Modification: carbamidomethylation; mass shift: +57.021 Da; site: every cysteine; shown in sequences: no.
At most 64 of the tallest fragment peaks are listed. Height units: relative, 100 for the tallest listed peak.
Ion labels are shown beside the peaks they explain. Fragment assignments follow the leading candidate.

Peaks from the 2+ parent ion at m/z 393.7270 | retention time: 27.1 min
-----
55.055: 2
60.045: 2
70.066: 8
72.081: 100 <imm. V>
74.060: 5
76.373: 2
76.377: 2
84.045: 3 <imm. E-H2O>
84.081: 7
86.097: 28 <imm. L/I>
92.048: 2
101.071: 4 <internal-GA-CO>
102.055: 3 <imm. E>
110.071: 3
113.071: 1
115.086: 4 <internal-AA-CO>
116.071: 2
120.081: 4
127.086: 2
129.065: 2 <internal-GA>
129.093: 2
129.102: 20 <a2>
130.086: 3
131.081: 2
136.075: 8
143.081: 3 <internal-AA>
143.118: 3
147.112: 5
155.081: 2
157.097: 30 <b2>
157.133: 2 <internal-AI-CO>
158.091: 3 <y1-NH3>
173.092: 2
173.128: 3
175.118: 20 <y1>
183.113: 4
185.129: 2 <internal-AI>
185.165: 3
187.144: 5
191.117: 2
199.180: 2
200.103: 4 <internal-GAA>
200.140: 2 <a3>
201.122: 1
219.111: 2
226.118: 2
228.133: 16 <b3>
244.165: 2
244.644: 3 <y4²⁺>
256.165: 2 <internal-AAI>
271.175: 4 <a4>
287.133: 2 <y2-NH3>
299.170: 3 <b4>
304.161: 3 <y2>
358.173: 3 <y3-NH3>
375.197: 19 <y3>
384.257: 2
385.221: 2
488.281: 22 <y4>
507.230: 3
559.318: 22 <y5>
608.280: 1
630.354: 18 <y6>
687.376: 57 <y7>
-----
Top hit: VGAAIAER, 55%; GVAALAER, 45%
Observed mass: 785.439 Da

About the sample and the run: Sample conditions: organism: bacterioplankton community (unclassified bacteria); material: seawater, 0.2-3 µm filter fraction (free-living bacteria); setting: coastal North Sea, 1 m depth, spring phytoplankton bloom; time: sampling day 7; time of day: 9 pm (late); fraction: gel slice 19. Protein cleavage by trypsin. Acquired on Q Exactive with HCD.